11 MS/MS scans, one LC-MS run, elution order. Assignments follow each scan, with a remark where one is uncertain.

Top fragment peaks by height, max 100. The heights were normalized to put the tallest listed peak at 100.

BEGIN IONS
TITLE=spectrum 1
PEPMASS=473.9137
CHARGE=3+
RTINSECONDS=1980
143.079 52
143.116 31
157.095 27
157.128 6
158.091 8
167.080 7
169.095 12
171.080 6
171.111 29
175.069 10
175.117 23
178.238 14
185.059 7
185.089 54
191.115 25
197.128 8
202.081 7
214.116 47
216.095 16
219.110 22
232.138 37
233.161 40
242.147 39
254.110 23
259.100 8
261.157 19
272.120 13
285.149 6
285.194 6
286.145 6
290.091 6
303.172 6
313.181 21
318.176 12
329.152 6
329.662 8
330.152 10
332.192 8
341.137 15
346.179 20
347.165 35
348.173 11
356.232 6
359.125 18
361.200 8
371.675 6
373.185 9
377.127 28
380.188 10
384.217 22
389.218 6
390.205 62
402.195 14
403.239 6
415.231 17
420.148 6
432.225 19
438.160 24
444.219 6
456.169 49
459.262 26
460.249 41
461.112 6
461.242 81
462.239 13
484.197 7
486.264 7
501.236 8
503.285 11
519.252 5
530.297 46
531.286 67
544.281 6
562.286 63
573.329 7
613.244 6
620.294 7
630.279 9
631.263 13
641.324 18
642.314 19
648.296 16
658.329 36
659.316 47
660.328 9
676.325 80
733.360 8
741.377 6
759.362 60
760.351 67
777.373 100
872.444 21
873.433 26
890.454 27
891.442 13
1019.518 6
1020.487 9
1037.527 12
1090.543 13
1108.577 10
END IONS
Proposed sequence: FLSNGELQAIN(deam)GR (98%)
Peak assignments: 158.091 is y1-NH3; 175.117 is y1; 232.138 is y2; 233.161 is a2; 261.157 is b2; 329.152 is y3-H2O; 347.165 is y3; 444.219 is b4-H2O; 460.249 is y4; 462.239 is b4; 501.236 is b5-H2O; 519.252 is b5; 531.286 is y5; 630.279 is b6-H2O; 631.263 is b6-NH3; 642.314 is y6-NH3; 648.296 is b6

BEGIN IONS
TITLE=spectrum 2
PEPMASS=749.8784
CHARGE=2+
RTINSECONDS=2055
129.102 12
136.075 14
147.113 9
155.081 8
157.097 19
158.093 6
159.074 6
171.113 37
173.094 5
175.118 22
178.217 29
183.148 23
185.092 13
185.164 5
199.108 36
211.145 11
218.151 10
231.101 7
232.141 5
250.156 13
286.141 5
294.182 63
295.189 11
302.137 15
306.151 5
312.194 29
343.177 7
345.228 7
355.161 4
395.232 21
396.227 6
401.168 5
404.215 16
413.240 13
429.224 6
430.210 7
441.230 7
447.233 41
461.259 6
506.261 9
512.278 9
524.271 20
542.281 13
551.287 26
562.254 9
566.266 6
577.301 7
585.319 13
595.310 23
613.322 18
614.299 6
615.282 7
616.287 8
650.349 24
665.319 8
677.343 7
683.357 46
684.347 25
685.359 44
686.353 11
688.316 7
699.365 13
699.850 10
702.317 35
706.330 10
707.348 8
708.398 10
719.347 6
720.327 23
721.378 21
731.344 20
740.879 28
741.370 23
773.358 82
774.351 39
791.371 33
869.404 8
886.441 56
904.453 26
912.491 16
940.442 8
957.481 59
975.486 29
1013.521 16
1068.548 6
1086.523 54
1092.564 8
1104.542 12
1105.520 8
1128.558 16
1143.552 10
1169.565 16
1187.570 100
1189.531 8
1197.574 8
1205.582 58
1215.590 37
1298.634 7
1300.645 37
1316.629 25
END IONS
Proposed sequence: TPITEAIASAD(-h2o)SQGR (45%); TPITEAIAS(-h2o)ADSQGR (40%)
These differ only in where the modification sits.
Peak assignments for the first candidate: 158.093 is y1-NH3; 171.113 is a2; 175.118 is y1; 183.148 is internal-PI-CO; 199.108 is b2; 211.145 is internal-PI; 232.141 is y2; 294.182 is b3-H2O; 302.137 is internal-TEA; 312.194 is b3; 343.177 is y3-NH3; 395.232 is b4-H2O; 413.240 is b4; 429.224 is y4-H2O; 430.210 is y4-NH3; 447.233 is y4; 524.271 is b5-H2O; 542.281 is b5; 595.310 is b6-H2O; 613.322 is b6; 615.282 is y6; 699.365 is y14²⁺; 702.317 is y7; 708.398 is b7-H2O; 740.879 is precursor-H2O²⁺; 741.370 is precursor-NH3²⁺; 773.358 is y8; 869.404 is y9-NH3; 886.441 is y9; 940.442 is y10-NH3; 957.481 is y10; 1086.523 is y11; 1169.565 is y12-H2O; 1187.570 is y12; 1300.645 is y13

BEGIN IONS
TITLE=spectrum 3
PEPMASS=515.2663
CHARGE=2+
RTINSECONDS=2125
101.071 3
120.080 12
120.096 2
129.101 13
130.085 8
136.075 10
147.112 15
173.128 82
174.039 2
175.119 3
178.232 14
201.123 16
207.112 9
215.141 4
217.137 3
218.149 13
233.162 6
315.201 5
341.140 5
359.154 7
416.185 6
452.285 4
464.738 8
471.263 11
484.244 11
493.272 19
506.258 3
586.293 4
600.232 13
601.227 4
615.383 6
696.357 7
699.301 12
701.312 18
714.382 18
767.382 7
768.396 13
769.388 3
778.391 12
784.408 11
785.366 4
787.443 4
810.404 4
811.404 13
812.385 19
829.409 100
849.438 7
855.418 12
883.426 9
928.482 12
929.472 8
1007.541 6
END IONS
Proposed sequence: TVDFDVIAK, carrying a sodium ion in place of a proton (+21.982 Da) at an undetermined site (90%)
Peak assignments: 120.080 is imm. F; 129.101 is y1-H2O; 130.085 is y1-NH3; 147.112 is y1; 173.128 is a2; 201.123 is b2; 218.149 is y2; 464.738 is y8²⁺; 506.258 is precursor-H2O²⁺; 600.232 is b5; 696.357 is y6-H2O; 699.301 is b6; 714.382 is y6; 811.404 is y7-H2O; 812.385 is b7; 829.409 is y7; 883.426 is b8; 928.482 is y8

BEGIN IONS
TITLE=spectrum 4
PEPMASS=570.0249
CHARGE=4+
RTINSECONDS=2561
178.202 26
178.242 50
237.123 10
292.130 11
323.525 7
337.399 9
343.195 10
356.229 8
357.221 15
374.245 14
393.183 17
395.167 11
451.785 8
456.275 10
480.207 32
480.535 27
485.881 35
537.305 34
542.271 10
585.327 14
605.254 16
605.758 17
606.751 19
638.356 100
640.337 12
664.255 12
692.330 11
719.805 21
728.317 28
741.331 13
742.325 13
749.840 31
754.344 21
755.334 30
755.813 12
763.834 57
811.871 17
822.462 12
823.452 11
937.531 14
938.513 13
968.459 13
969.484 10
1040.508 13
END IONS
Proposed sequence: KDVLEANSMNSIDAITYQVK and a calcium ion in place of two protons (+37.947 Da), position not fixed by the fragments (40%)
Peak assignments: 343.195 is b3; 356.229 is y3-H2O; 374.245 is y3; 456.275 is b4; 537.305 is y4; 585.327 is b5; 638.356 is y5; 719.805 is b13-NH3²⁺; 728.317 is b13²⁺; 754.344 is y13²⁺; 763.834 is b14²⁺; 811.871 is b15-NH3²⁺; 822.462 is y7

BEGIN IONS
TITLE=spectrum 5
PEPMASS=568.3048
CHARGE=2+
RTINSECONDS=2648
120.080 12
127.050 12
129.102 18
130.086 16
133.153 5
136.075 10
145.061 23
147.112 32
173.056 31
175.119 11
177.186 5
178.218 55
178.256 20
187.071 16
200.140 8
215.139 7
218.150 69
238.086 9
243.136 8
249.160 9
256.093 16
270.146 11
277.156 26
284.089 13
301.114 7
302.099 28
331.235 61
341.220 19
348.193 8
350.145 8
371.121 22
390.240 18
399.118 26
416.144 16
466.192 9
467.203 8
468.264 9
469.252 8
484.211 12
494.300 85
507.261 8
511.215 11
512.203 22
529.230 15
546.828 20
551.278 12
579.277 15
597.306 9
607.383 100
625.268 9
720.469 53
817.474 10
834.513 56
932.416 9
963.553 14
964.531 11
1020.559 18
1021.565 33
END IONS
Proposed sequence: N(deam)GENLLYLAK (95%)
Peak assignments: 129.102 is y1-H2O; 130.086 is y1-NH3; 136.075 is imm. Y; 145.061 is a2; 147.112 is y1; 173.056 is b2; 187.071 is internal-GE; 200.140 is y2-H2O; 218.150 is y2; 249.160 is internal-LY-CO; 277.156 is internal-LY; 284.089 is b3-H2O; 301.114 is internal-GEN; 302.099 is b3; 331.235 is y3; 341.220 is internal-NLL; 348.193 is internal-YLA; 390.240 is internal-LLY; 399.118 is b4-NH3; 416.144 is b4; 494.300 is y4; 511.215 is b5-H2O; 512.203 is b5-NH3; 529.230 is b5; 607.383 is y5; 720.469 is y6; 817.474 is y7-NH3; 834.513 is y7; 963.553 is y8

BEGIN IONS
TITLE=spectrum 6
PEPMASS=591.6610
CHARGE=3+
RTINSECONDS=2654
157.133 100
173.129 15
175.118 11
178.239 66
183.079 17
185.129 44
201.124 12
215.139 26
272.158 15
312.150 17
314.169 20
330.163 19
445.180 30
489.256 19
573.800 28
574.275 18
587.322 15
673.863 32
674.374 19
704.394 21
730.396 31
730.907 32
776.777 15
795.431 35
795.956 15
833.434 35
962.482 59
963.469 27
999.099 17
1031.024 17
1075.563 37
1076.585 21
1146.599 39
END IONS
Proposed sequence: no reliable match

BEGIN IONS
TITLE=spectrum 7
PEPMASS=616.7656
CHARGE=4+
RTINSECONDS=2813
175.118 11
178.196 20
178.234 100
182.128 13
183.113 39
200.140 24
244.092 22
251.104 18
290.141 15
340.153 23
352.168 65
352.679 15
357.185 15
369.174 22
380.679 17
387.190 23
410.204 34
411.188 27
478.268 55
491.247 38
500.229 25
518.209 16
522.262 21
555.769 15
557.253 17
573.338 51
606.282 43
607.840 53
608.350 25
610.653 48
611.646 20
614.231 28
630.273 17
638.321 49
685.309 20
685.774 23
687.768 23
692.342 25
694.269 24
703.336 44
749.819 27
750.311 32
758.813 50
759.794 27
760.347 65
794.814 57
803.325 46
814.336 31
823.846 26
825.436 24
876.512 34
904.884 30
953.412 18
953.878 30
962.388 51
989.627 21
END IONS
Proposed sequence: QVEAIDYEEEFVDVGPDSQEK with a potassium ion in place of a proton (+37.956 Da) (unlocalised) (40%)
Peak assignments: 200.140 is a2; 340.153 is b3-NH3; 352.168 is y6²⁺; 380.679 is y7²⁺; 387.190 is y3-NH3; 410.204 is b4-H2O; 411.188 is b4-NH3; 491.247 is y4; 606.282 is y5; 638.321 is b6-H2O; 685.309 is y6-H2O; 703.336 is y6; 749.819 is y13-H2O²⁺; 750.311 is y13-NH3²⁺; 758.813 is y13²⁺; 760.347 is y7; 814.336 is y14-H2O²⁺; 904.884 is y15²⁺; 953.878 is y16-NH3²⁺; 962.388 is y16²⁺

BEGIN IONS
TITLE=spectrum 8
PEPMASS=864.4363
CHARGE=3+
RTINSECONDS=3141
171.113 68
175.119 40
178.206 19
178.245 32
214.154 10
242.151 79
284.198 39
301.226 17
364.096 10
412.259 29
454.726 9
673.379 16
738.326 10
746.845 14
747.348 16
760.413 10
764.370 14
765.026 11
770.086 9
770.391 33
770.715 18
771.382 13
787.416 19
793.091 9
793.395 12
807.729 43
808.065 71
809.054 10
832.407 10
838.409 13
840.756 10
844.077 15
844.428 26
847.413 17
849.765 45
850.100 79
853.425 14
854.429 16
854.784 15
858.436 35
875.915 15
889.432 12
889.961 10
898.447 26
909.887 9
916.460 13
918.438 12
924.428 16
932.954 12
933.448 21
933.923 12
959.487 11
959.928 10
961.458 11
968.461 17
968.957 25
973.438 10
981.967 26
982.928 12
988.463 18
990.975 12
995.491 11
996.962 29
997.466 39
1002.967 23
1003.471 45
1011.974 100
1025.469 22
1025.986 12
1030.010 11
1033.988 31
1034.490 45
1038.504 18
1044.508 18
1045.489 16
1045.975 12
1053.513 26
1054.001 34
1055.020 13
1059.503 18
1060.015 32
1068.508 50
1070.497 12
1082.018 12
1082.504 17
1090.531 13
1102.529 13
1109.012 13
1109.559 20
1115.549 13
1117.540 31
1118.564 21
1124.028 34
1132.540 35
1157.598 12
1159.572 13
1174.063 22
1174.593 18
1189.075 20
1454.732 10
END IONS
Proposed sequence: no peptide assigned

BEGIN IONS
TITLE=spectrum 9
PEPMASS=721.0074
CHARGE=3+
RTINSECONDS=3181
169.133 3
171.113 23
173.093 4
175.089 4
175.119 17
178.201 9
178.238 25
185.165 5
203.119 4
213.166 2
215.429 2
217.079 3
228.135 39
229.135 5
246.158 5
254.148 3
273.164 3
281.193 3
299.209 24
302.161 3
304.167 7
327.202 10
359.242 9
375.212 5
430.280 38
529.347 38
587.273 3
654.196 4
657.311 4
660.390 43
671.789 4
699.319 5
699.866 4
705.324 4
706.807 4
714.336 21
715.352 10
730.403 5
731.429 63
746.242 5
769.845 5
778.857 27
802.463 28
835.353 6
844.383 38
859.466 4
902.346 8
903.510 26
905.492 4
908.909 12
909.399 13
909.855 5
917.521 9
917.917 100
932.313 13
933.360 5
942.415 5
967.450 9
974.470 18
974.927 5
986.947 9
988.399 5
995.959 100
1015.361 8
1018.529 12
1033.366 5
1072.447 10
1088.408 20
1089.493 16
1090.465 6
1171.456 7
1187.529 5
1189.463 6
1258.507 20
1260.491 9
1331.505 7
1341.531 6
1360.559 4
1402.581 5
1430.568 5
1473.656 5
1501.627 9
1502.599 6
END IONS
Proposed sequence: AVGVFMEGGSDADTAAMVALAR plus a sodium ion in place of a proton (+21.982 Da), site not determined (90%)
Peak assignments: 171.113 is b2; 173.093 is internal-TA; 175.119 is y1; 228.135 is b3; 246.158 is y2; 299.209 is a4; 304.167 is internal-GVF; 327.202 is b4; 359.242 is y3; 430.280 is y4; 529.347 is y5; 657.311 is y13²⁺; 660.390 is y6; 705.324 is y15-H2O²⁺; 714.336 is y15²⁺; 731.429 is y7; 769.845 is y16-H2O²⁺; 778.857 is y16²⁺; 802.463 is y8; 844.383 is y17²⁺; 903.510 is y9; 908.909 is y18-H2O²⁺; 909.399 is y18-NH3²⁺; 917.917 is y18²⁺; 967.450 is y19²⁺; 986.947 is y20-H2O²⁺; 995.959 is y20²⁺; 1018.529 is y10; 1072.447 is b11; 1258.507 is b13; 1341.531 is b14-H2O; 1501.627 is b16

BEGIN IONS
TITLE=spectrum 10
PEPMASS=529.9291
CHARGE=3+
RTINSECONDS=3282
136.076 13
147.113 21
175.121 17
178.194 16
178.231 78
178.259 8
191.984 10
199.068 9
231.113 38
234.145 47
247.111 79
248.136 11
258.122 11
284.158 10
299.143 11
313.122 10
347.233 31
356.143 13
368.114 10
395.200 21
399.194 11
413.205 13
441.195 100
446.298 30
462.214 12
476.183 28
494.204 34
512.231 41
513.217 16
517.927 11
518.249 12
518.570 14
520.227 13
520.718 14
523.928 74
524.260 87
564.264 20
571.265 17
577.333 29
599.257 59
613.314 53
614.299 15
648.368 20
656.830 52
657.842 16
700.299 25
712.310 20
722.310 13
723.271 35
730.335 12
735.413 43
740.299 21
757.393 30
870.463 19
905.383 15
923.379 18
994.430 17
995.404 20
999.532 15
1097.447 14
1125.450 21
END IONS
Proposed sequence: QFSPEEISAMVLSK with a sodium ion in place of a proton (+21.982 Da); the site is not settled (90%)
Peak assignments: 147.113 is y1; 234.145 is y2; 248.136 is a2; 258.122 is b2-H2O; 347.233 is y3; 446.298 is y4; 523.928 is precursor-H2O³⁺; 524.260 is precursor-NH3³⁺; 571.265 is b5-H2O; 577.333 is y5; 613.314 is y11²⁺; 648.368 is y6; 656.830 is y12²⁺; 723.271 is b6-NH3; 735.413 is y7; 740.299 is b6; 923.379 is b8-NH3; 994.430 is b9-NH3; 999.532 is y9; 1125.450 is b10-NH3

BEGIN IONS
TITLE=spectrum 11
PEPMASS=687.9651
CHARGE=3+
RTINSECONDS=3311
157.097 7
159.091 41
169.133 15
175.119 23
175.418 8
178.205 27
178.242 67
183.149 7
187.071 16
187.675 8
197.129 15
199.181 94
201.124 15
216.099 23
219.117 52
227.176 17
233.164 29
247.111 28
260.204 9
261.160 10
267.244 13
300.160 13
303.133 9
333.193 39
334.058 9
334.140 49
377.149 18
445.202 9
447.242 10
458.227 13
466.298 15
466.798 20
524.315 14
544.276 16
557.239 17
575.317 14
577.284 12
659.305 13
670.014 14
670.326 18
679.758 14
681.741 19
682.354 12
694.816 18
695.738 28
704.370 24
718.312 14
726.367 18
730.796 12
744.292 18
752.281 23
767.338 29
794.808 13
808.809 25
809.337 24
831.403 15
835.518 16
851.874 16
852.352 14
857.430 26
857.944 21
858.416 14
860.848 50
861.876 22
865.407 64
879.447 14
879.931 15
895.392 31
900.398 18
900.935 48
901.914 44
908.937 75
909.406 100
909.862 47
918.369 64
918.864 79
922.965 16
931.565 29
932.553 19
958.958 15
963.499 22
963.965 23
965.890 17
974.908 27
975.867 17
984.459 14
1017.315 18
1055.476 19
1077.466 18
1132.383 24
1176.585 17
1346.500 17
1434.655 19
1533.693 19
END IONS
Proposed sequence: LIDGGFIGEGDMDEELWK plus a calcium ion in place of two protons (+37.947 Da), site not determined (40%)
Peak assignments: 159.091 is imm. W; 199.181 is a2; 227.176 is b2; 333.193 is y2; 377.149 is internal-DGGF; 575.317 is y4; 704.370 is y5; 852.352 is y15-NH3²⁺; 860.848 is y15²⁺; 909.862 is y16-NH3²⁺; 918.369 is y16²⁺; 918.864 is y16²⁺ M+1; 965.890 is y17-H2O²⁺; 974.908 is y17²⁺; 1346.500 is y11

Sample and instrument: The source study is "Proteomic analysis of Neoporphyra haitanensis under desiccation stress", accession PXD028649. The sample was prepared from Pyropia haitanensis. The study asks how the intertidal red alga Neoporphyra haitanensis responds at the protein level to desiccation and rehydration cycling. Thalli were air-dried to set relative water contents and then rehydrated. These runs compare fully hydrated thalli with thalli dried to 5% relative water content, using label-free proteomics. Sample conditions: material: thalli; treatment: desiccation to 5% relative water content. Protein cleavage by trypsin. Fragmentation by HCD; spectra measured on Orbitrap Fusion Lumos.